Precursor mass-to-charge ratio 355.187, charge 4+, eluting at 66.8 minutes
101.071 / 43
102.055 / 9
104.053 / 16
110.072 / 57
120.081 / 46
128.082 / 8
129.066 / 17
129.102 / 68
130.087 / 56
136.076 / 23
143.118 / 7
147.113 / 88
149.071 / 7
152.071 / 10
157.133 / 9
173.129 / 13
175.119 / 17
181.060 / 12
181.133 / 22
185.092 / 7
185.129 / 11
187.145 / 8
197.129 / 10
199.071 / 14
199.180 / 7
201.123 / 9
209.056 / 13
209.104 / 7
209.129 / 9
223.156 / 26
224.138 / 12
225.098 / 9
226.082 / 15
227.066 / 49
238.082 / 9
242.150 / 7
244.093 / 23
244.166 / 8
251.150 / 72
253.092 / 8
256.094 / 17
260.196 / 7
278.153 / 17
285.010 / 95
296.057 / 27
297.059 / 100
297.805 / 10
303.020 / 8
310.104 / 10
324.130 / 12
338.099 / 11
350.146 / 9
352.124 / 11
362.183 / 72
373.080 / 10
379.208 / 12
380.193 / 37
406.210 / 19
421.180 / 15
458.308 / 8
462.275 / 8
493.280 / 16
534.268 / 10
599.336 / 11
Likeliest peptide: HLEINPDHAIMK [0.99]
Modifications: none | Chemical formula: C62H100N18O18S | Calculated monoisotopic mass: 1416.7184 Da | Matched intensity: 44% | Backbone bonds with an ion: 8 of 11 | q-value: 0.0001 | Source protein: Heat shock protein 90 (hsp-90, Q18688) | Residues whose order the peaks leave open: H1-L2, P6-D7, A9-I10
Fragment assignments: 147.113 is y1, 278.153 is y2, 462.275 is y4, 599.336 is y5, 406.210 is y7²⁺, 251.150 is b2, 380.193 is b3, 493.280 is b4, 129.102 is y1-H2O, 130.087 is y1-NH3, 362.183 is b3-H2O, 223.156 is a2, 324.130 is int(DHA), 350.146 is int(PDH), 421.180 is int(PDHA), 534.268 is int(PDHAI), 102.055 is E immonium, 104.053 is M immonium, 110.072 is H immonium

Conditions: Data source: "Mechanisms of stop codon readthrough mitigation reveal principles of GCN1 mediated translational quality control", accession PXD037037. Organisms in this study: Caenorhabditis elegans and Homo sapiens. The sample was digested using trypsin. Run on Q Exactive HF, fragmented with HCD.